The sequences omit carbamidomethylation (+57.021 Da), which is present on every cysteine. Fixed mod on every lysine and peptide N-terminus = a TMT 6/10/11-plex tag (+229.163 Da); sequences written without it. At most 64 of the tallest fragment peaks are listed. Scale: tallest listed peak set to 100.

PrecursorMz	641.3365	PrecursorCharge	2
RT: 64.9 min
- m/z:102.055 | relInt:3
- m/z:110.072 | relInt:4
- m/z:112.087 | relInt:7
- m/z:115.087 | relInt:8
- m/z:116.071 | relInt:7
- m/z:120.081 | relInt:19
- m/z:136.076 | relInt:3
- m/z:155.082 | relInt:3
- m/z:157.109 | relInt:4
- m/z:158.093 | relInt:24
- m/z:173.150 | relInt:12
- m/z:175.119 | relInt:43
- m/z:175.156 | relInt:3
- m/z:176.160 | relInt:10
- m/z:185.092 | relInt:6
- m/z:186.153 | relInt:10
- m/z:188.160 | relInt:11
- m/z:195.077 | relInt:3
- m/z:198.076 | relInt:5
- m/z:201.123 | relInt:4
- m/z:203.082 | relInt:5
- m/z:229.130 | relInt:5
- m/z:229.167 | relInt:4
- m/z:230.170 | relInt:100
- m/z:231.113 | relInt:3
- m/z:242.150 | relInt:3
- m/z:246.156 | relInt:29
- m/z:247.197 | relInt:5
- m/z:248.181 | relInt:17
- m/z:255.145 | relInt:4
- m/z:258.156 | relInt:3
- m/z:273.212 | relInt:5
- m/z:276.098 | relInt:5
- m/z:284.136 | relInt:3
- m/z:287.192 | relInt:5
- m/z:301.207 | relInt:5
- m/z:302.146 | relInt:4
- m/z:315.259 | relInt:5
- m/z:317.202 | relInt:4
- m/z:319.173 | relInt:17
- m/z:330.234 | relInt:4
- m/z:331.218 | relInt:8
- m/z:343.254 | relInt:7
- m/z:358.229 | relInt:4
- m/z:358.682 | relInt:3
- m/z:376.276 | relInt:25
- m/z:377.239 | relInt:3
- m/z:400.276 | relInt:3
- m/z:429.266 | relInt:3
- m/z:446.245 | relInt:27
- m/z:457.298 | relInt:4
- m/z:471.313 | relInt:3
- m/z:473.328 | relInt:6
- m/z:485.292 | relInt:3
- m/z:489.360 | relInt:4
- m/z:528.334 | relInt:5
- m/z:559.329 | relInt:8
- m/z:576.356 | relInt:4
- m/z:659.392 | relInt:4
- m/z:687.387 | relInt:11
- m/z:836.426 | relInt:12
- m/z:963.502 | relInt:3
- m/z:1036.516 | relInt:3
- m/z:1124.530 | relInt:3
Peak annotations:
175.119 y1
319.173 y3
836.426 y7
331.218 b1
446.245 b2
559.329 b3
687.387 b4
963.502 b6
157.109 y1-H2O
158.093 y1-NH3
302.146 y3-NH3
659.392 a4
102.055 immonium E
112.087 immonium R-NH3
120.081 immonium F
230.170 cleaved tag
Suggested sequence: TDLQFEGSR
Chance of being right: 99%
Elemental formula: C52[13C]4H89N14[15N]O19; Precursor error: +1.6 ppm; Backbone bonds with an ion: 6 of 8; Measured neutral mass: 1280.658 Da

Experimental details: organism=Emiliania huxleyi. Cleaved with trypsin. The spectra come from Q Exactive HF, and fragmentation was by HCD.